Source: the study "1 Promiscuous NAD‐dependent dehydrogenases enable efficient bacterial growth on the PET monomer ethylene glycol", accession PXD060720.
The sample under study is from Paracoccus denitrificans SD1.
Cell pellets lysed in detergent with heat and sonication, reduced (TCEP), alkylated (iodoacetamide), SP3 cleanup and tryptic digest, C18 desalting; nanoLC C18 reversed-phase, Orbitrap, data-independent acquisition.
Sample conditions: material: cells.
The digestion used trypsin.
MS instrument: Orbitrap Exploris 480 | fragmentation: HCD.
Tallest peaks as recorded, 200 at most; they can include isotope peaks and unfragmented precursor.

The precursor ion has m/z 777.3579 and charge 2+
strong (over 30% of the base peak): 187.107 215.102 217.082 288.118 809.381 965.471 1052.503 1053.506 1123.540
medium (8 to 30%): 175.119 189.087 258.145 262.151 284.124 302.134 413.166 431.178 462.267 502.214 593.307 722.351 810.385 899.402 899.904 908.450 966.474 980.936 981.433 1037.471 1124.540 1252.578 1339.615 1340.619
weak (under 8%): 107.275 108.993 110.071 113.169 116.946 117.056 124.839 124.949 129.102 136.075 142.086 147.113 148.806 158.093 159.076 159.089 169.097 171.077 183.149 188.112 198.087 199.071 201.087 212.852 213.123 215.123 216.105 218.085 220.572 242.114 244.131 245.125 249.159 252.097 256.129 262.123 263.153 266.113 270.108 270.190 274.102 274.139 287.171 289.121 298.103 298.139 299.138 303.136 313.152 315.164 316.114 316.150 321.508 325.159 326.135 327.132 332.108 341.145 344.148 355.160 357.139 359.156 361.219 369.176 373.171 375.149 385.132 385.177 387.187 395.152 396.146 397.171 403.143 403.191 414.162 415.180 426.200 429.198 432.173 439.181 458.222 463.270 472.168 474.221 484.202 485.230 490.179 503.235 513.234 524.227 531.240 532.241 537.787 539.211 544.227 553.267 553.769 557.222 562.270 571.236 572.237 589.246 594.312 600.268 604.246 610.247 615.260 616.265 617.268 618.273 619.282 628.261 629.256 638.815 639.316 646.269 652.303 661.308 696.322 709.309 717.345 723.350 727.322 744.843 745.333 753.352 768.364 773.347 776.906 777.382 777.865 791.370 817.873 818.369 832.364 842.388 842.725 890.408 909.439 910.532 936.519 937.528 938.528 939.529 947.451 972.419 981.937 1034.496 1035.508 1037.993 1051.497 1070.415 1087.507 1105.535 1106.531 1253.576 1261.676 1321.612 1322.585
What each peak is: {"175.119": "y1", "262.151": "y2", "361.219": "y3", "462.267": "y4", "593.307": "y5", "722.351": "y6", "809.381": "y7", "908.450": "y8", "965.471": "y9", "1052.503": "y10", "1123.540": "y11", "562.270": "y11++", "1252.578": "y12", "1339.615": "y13", "215.102": "b2", "302.134": "b3", "431.178": "b4", "502.214": "b5", "589.246": "b6", "646.269": "b7", "745.333": "b8", "832.364": "b9", "158.093": "y1-NH3", "245.125": "y2-NH3", "791.370": "y7-H2O", "1034.496": "y10-H2O", "1105.535": "y11-H2O", "553.267": "y11-H2O++", "1321.612": "y13-H2O", "1322.585": "y13-NH3", "661.308": "y13-H2O++", "284.124": "b3-H2O", "413.166": "b4-H2O", "484.202": "b5-H2O", "571.236": "b6-H2O", "628.261": "b7-H2O", "727.322": "b8-H2O", "187.107": "a2", "274.139": "a3", "474.221": "a5", "618.273": "a7", "717.345": "a8", "159.076": "AS internal", "189.087": "SE-CO internal", "199.071": "SE-H2O internal", "201.087": "EA internal", "217.082": "SE internal", "244.131": "SGV internal", "270.108": "SEA-H2O internal", "288.118": "SEA internal", "298.139": "VSE-H2O internal", "315.164": "ASGV internal", "316.150": "VSE internal", "373.171": "GVSE internal", "375.149": "SEAS internal", "387.187": "VSEA internal", "188.112": "a2 13C", "216.105": "b2 13C", "218.085": "SE internal 13C", "263.153": "y2 13C", "289.121": "SEA internal 13C", "303.136": "b3 13C", "463.270": "y4 13C", "553.769": "y11-H2O++ 13C", "572.237": "b6-H2O 13C", "594.312": "y5 13C", "619.282": "a7 13C", "723.350": "y6 13C", "810.385": "y7 13C", "966.474": "y9 13C", "1035.508": "y10-H2O 13C", "1053.506": "y10 13C", "1106.531": "y11-H2O 13C", "1124.540": "y11 13C", "1253.576": "y12 13C", "1340.619": "y13 13C"}
What it could be:
#1 DVSEASGVSEMTVSR, probability 0.99
Modifications: none
Elemental formula: C61H104N18O27S
Explained intensity: 76%